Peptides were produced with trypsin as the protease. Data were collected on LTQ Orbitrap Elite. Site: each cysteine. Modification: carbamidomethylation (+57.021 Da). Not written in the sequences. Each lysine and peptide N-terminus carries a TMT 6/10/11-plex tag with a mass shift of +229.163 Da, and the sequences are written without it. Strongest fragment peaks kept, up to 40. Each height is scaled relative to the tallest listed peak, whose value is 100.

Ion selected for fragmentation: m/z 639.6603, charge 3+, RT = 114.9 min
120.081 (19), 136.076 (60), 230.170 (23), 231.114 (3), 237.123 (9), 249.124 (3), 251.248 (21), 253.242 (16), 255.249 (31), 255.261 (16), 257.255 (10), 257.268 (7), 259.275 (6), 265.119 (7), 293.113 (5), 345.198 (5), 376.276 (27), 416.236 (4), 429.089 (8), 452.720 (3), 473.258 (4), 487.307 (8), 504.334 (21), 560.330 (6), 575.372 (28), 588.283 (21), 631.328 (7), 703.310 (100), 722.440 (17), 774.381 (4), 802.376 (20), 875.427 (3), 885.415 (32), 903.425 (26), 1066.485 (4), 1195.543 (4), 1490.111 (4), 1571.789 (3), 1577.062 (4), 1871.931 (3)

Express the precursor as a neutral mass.
1915.959 Da; that is (m/z − 1.00728) times 3.

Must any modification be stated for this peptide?
No.

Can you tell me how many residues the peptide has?
It has 13 residues.

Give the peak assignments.
120.081: immonium F
136.076: immonium Y
230.170: tag ion
237.123: internal TY-CO
265.119: internal TY
293.113: internal YE
345.198: b1
376.276: y1
416.236: b2
473.258: b3
487.307: y2-NH3
504.334: y2
575.372: y3
588.283: b4
703.310: b5
722.440: y4
774.381: a6
802.376: b6
875.427: a7
885.415: b7-H2O
903.425: b7
1066.485: b8
1195.543: b9

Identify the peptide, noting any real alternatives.
DAGDDVTYEFAQK, 99%

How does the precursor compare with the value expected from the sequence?
theoretical_mz=639.6596; error=+1.1 ppm.

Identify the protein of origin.
N-acyl-aliphatic-L-amino acid amidohydrolase (A0A3Q2D1Z6), residues 307 to 319.

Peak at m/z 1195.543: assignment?
The ion b9 accounts for m/z 1195.543: the first 9 residues (DAGDDVTYE), charge 1+.

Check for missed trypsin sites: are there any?
Missed cleavages: none.